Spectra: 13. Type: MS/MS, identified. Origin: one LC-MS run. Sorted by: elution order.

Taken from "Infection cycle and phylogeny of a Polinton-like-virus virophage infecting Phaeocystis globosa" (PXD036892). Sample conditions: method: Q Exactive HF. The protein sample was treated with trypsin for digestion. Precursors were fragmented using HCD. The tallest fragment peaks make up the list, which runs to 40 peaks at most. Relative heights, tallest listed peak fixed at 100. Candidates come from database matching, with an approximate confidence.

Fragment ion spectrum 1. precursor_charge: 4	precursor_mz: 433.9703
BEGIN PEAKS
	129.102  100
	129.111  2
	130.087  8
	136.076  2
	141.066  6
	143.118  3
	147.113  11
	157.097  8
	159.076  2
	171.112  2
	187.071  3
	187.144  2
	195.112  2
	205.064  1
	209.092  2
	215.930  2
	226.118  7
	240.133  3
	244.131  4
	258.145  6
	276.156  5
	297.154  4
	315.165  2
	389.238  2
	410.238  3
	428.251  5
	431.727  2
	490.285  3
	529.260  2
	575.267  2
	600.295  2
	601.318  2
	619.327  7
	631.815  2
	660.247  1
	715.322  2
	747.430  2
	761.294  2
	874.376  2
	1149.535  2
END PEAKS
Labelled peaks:
- 129.102: a2
- 130.087: y1-NH3
- 143.118: int(VA-CO)
- 147.113: y1
- 157.097: b2
- 159.076: int(AD-CO)
- 171.112: int(VA)
- 187.071: int(AD)
- 244.131: int(DK)
- 258.145: y2-H2O
- 276.156: y2
- 315.165: int(ADK)
- 389.238: y3
- 428.251: int(ADKI)
- 431.727: y7++
- 490.285: y4
- 575.267: y10++
- 601.318: y5-H2O
- 619.327: y5
- 631.815: y11++
- 747.430: y6
- 1149.535: y10
Matches: {"GVADKIGDDDKETIEK": "secure, 99%"}
Chemical formula: C72H121N19O30; Mass error: -0.3 ppm; Protein: Uncharacterized protein (PANT1444_LOCUS8548, A0A7S0EII7); Neutral mass: 1731.852 Da

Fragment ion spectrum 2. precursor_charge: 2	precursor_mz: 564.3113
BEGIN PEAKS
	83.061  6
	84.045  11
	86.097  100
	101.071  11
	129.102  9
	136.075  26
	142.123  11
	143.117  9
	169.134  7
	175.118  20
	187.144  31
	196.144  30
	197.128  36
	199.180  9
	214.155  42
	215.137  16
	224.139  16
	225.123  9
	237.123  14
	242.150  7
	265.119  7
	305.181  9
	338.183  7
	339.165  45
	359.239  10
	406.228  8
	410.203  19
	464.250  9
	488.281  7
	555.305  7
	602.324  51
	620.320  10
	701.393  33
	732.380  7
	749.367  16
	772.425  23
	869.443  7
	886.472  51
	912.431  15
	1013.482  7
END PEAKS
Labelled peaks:
- 84.045: imm(E-H2O)
- 86.097: imm(L/I)
- 101.071: a1
- 175.118: y1
- 214.155: a2
- 224.139: b2-H2O
- 225.123: b2-NH3
- 242.150: b2
- 338.183: b3-H2O
- 339.165: b3-NH3
- 359.239: y3
- 410.203: b4-NH3
- 488.281: y4
- 555.305: parent-H2O++
- 602.324: y5
- 701.393: y6
- 772.425: y7
- 869.443: y8-NH3
- 886.472: y8
Matches: {"QLNAVNEAIR": "secure, 99%"}
Chemical formula: C47H82N16O16; Mass error: -1.3 ppm; Protein: Acetohydroxy-acid reductoisomerase (PANT1444_LOCUS11805, A0A7S0ERF5); Neutral mass: 1126.608 Da

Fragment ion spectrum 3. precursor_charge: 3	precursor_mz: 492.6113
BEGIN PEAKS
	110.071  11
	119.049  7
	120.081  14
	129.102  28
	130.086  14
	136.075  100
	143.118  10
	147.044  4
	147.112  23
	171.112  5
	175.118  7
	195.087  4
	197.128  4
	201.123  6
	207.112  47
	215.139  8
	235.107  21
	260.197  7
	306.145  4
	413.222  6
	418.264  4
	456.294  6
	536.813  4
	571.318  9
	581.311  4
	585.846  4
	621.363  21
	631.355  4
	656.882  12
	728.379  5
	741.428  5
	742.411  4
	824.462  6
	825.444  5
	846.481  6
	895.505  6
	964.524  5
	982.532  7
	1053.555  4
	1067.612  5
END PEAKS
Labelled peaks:
- 129.102: y1-H2O
- 130.086: y1-NH3
- 136.075: imm(Y)
- 143.118: int(AV-CO)
- 147.112: y1
- 171.112: int(AV)
- 201.123: y4-NH3++
- 207.112: a2
- 235.107: b2
- 260.197: y2
- 306.145: b3
- 418.264: y4
- 585.846: y11++
- 621.363: y12++
- 656.882: y13++
Matches: {"YAAVARPSIEASIK": "probable, 90%"}
Chemical formula: C66H110N18O20; Mass error: -1.6 ppm; Protein: peptidylprolyl isomerase (PANT1444_LOCUS20519, A0A7S0I4M1); Neutral mass: 1474.812 Da

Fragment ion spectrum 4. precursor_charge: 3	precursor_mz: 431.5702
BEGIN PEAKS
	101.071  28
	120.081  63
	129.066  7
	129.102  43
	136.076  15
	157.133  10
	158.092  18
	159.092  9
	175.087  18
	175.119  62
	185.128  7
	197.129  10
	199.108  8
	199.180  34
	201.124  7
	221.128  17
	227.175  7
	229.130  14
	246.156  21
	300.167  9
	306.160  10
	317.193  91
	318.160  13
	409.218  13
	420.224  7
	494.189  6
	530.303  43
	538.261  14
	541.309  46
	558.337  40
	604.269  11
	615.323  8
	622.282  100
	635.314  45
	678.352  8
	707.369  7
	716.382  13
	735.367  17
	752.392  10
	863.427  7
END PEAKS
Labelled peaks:
- 101.071: imm(Q)
- 120.081: imm(F)
- 157.133: int(IA-CO)
- 158.092: y1-NH3
- 175.119: y1
- 185.128: int(IA)
- 199.108: b2-NH3
- 229.130: y2-NH3
- 246.156: y2
- 300.167: y3-NH3
- 317.193: y3
- 420.224: b4
- 541.309: y5-NH3
- 558.337: y5
- 604.269: b6-H2O
- 622.282: b6
- 707.369: a7
- 735.367: b7
- 863.427: b8
Matches: {"KSGFSDLQIAAR": "secure, 99%"}
Chemical formula: C56H93N17O18; Mass error: +0.2 ppm; Neutral mass: 1291.689 Da

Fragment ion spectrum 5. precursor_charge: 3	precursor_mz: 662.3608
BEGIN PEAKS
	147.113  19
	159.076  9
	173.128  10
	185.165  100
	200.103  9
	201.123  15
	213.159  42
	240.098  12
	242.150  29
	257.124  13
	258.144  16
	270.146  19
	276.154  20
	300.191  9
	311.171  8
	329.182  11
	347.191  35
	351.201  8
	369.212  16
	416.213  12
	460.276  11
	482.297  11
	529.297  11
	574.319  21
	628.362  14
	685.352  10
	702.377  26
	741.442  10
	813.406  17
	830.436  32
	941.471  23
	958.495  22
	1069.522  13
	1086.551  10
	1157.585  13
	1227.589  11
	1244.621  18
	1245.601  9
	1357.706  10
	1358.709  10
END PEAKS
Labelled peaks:
- 147.113: y1
- 159.076: int(SA)
- 173.128: int(IS-CO)
- 185.165: a2
- 200.103: int(AQ)
- 201.123: int(IS)
- 213.159: b2
- 242.150: int(IQ)
- 257.124: int(QQ)
- 258.144: y2-H2O
- 276.154: y2
- 300.191: b3
- 329.182: y3-H2O
- 347.191: y3
- 369.212: b4-H2O
- 416.213: int(SSIQ)
- 460.276: y4
- 482.297: b5-H2O
- 574.319: y5
- 628.362: b6
- 685.352: y6-NH3
- 702.377: y6
- 741.442: b7
- 813.406: y7-NH3
- 830.436: y7
- 941.471: y8-NH3
- 958.495: y8
- 1069.522: y9-NH3
- 1086.551: y9
- 1157.585: y10
- 1227.589: y11-NH3
- 1244.621: y11
- 1357.706: y12
- 1358.709: y12 13C
Matches: {"VISSIQLSAQQQQNLAEK": "secure, 99%"}
Chemical formula: C84H145N25O30; Mass error: +0.8 ppm; Protein: ATP synthase subunit delta, chloroplastic (atpD, R9ZSD9); Neutral mass: 1984.061 Da

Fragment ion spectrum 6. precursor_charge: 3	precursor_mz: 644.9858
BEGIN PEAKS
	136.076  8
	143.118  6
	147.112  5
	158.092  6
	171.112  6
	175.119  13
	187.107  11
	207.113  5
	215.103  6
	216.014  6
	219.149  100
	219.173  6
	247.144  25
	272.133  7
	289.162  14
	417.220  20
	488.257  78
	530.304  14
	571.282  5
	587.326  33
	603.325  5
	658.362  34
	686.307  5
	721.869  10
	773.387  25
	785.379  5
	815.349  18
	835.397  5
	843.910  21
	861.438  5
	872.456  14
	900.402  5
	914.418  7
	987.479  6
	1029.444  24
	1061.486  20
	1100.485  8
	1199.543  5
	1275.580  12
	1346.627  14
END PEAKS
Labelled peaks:
- 143.118: int(AV-CO)
- 158.092: y1-NH3
- 171.112: int(AV)
- 175.119: y1
- 187.107: int(DV-CO)
- 215.103: int(DV)
- 219.149: a2
- 247.144: b2
- 272.133: y3-NH3
- 289.162: y3
- 417.220: y4
- 488.257: y5
- 587.326: y6
- 658.362: y7
- 721.869: y14++
- 773.387: y8
- 835.397: y16-NH3++
- 843.910: y16++
- 872.456: y9
- 987.479: y10
- 1061.486: b9
- 1275.580: b11
- 1346.627: b12
Matches: {"FVEDGREIDVDAVAQGGR": "secure, 99%"}
Chemical formula: C81H129N25O30; Mass error: +1.0 ppm; Protein: carbamoyl-phosphate synthase (ammonia) (PANT1444_LOCUS1860, A0A7S0HAL3); Neutral mass: 1931.936 Da

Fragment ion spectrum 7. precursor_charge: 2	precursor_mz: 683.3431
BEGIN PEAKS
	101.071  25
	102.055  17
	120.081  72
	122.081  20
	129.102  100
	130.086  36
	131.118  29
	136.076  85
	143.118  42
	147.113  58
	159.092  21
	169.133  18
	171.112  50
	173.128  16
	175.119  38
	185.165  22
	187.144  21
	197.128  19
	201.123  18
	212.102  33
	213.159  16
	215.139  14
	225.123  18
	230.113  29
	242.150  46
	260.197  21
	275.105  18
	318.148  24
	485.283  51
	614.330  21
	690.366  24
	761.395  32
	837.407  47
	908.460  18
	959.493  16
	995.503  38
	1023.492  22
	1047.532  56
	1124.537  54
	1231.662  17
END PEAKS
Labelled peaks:
- 101.071: a2
- 129.102: y1-H2O
- 130.086: y1-NH3
- 147.113: y1
- 159.092: imm(W)
- 212.102: b3-H2O
- 230.113: b3
- 690.366: y8
- 837.407: y9
- 959.493: y10-CH4SO
- 1023.492: y10
Matches: {"GATLWM[Oxidation]TGLSGAGK": "probable, 90%"}
Chemical formula: C59H96N16O19S; Mass error: -3.1 ppm; Protein: Adenylyl-sulfate kinase (PANT1444_LOCUS11731, A0A7S0HQZ9); Neutral mass: 1364.672 Da

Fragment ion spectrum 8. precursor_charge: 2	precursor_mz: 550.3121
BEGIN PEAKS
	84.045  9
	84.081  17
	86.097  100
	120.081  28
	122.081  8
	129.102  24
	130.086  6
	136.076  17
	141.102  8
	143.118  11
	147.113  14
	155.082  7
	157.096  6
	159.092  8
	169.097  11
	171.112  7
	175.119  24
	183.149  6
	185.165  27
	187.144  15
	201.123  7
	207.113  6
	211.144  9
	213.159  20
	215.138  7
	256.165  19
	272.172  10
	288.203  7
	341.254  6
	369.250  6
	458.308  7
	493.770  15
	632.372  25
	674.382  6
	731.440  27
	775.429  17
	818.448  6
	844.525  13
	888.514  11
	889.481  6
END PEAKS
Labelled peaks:
- 84.045: imm(E-H2O)
- 84.081: imm(K-NH3)
- 86.097: imm(L/I)
- 129.102: y1-H2O
- 130.086: y1-NH3
- 147.113: y1
- 183.149: a2
- 201.123: y2-NH3
- 211.144: b2
- 493.770: y9++
- 818.448: y7
- 889.481: y8
Matches: {"IPAVQEMLAK": "probable, 90%"}
Chemical formula: C49H86N12O14S; Mass error: -1.0 ppm; Protein: Heat shock protein 70 (PANT1444_LOCUS20574, A0A7S0NFU7); Neutral mass: 1098.610 Da
Probably co-isolated: VLITTDVLAR/2 at m/z 550.84, with y1 175.119, b2 213.159, y4 458.308, y6 674.382, y7 775.429, y8 888.514

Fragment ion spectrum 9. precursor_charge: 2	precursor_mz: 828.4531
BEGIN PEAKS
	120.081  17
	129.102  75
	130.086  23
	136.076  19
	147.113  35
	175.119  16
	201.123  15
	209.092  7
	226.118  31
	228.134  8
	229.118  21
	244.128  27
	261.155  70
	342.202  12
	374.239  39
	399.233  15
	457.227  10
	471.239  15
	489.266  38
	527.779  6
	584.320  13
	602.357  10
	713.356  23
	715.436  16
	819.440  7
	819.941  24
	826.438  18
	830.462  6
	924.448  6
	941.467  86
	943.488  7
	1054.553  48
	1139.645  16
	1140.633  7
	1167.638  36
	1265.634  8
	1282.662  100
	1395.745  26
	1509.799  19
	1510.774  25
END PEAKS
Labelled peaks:
- 129.102: y1-H2O
- 130.086: y1-NH3
- 147.113: y1
- 201.123: int(ID-CO)
- 228.134: int(LN)
- 229.118: int(ID)
- 244.128: y2-NH3
- 261.155: y2
- 342.202: int(IDL)
- 374.239: y3
- 399.233: b3
- 457.227: int(DLID)
- 471.239: b8++
- 489.266: y4
- 527.779: b9++
- 584.320: b5
- 602.357: y5
- 713.356: b6
- 715.436: y6
- 819.440: parent-H2O++
- 819.941: parent-NH3++
- 826.438: b7
- 830.462: y7
- 924.448: b8-NH3
- 941.467: b8
- 1054.553: b9
- 1139.645: a10
- 1167.638: b10
- 1265.634: b11-NH3
- 1282.662: b11
- 1395.745: b12
- 1509.799: b13
Matches: {"RLEGQEIDLIDLNK": "secure, 99%"}
Chemical formula: C71H122N20O25; Mass error: +1.6 ppm; Protein: Putative septum site-determining protein MinD (minD, A0A891ZP73); Neutral mass: 1654.892 Da

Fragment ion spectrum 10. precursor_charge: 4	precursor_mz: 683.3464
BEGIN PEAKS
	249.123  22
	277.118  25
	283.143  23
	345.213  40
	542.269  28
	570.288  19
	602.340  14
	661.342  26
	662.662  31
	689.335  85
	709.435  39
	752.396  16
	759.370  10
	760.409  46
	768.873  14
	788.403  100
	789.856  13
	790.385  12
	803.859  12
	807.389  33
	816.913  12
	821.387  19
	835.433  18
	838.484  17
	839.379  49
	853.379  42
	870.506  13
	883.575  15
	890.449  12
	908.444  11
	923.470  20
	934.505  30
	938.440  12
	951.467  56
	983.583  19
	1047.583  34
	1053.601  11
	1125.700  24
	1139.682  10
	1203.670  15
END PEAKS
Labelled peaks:
- 277.118: y2-NH3
- 542.269: b6
- 602.340: y11++
- 661.342: a7
- 689.335: b7
- 752.396: y14++
- 760.409: a8
- 788.403: b8
- 816.913: y15++
- 890.449: y16++
- 923.470: a9
- 951.467: b9
- 1139.682: y11-CH4SO
- 1203.670: y11
Matches: {"RVDGGGFVYFEDNAAVIVNVKGEM[Oxidation]K": "probable, 90%"}
Chemical formula: C121H188N32O38S; Mass error: +3.0 ppm; Protein: 60S ribosomal protein L23 (PANT1444_LOCUS20508, A0A7S0I4L7); Neutral mass: 2729.356 Da

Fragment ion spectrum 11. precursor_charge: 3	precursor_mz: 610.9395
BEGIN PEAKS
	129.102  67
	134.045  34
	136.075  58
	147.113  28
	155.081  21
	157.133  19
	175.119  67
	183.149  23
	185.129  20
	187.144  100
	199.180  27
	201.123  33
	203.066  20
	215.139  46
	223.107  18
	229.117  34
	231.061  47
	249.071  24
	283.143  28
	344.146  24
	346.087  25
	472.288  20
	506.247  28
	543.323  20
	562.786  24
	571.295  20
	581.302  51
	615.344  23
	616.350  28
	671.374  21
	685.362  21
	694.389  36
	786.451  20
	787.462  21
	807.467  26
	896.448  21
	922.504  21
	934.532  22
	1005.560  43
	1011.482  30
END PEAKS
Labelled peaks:
- 134.045: y1
- 231.061: y2-H2O
- 249.071: y2
- 344.146: int(LDD)
- 346.087: y3-H2O
- 506.247: b9++
- 562.786: b10++
- 571.295: b5
- 896.448: b8
- 1011.482: b9
Matches: {"KRGDNPLDDLLDDDDD": "probable, 90%"}
Chemical formula: C73H115N21O34; Mass error: +2.8 ppm; Protein: EF-hand domain-containing protein (PANT1444_LOCUS20961, A0A7S0I581); Neutral mass: 1829.797 Da

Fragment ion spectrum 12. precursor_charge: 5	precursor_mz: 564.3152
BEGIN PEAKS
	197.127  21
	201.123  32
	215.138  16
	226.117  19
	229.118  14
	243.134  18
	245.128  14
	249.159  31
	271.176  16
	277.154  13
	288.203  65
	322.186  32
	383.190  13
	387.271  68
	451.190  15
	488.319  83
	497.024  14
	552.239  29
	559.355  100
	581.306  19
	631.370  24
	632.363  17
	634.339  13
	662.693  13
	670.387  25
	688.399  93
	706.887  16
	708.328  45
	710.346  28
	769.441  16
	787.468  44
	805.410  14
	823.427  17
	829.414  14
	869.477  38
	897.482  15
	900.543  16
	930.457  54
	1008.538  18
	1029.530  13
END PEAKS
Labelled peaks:
- 201.123: int(TV)
- 215.138: int(LE-CO)
- 229.118: int(VE)
- 243.134: int(LE)
- 245.128: int(PF)
- 249.159: int(YI-CO)
- 271.176: y2-NH3
- 277.154: int(YI)
- 288.203: y2
- 387.271: y3
- 488.319: y4
- 559.355: y5
- 581.306: b5-NH3
- 670.387: y6-H2O
- 688.399: y6
- 710.346: b6-NH3
- 787.468: y7
- 805.410: b14-NH3++
- 823.427: b7-NH3
- 897.482: b8
- 900.543: y8
- 1008.538: b9-NH3
Matches: {"QNNKLELGKPFLEDKYIVEATVLR": "probable, 90%"}
Chemical formula: C128H209N33O38; Mass error: -1.4 ppm; Neutral mass: 2816.540 Da

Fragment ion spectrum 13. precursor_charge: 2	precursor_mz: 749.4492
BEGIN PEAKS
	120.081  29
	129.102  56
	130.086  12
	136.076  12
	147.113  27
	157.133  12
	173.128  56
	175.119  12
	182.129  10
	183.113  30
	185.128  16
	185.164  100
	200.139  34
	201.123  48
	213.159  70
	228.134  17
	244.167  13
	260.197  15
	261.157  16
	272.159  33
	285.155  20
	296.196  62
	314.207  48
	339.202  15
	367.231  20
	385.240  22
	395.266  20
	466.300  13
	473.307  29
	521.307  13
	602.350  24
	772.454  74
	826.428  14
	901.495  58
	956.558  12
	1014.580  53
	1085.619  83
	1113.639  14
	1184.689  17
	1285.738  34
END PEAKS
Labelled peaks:
- 129.102: y1-H2O
- 130.086: y1-NH3
- 147.113: y1
- 157.133: int(AL-CO)
- 173.128: int(VT-CO)
- 183.113: int(VT-H2O)
- 185.128: int(AL)
- 185.164: a2
- 201.123: int(VT)
- 213.159: b2
- 260.197: y2
- 272.159: int(TVA)
- 296.196: b3-H2O
- 314.207: b3
- 395.266: b4-H2O
- 466.300: b5-H2O
- 473.307: y4
- 602.350: y5
- 772.454: y7
- 901.495: y8
- 1014.580: y9
- 1085.619: y10
- 1184.689: y11
- 1285.738: y12
Matches: {"LVTVALEGIENVLK": "secure, 99%"}
Chemical formula: C68H120N16O21; Mass error: +1.6 ppm; Protein: IBB domain-containing protein (PANT1444_LOCUS16721, A0A7S0HUQ3); Neutral mass: 1496.884 Da